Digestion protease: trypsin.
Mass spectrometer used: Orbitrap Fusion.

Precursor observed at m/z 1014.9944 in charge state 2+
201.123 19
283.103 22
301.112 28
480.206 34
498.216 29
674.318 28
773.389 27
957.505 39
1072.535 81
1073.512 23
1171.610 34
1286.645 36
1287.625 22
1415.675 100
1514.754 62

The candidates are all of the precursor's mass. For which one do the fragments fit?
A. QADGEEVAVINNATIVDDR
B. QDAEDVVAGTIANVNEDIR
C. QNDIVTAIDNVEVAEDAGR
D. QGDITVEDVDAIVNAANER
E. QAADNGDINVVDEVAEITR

Select D (QGDITVEDVDAIVNAANER). b and y ions matched: 0 for A, 0 for B, 1 for C, 9 for D and 0 for E.

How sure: 0.99
Annotated peaks: 1415.675: y13, 1072.535: y10, 1514.754: y14, 957.505: y9, 1286.645: y12, 1171.610: y11, 498.216: b5-NH3, 301.112: b3, 674.318: y6, 773.389: y7, 283.103: b3-H2O, 201.123: int TV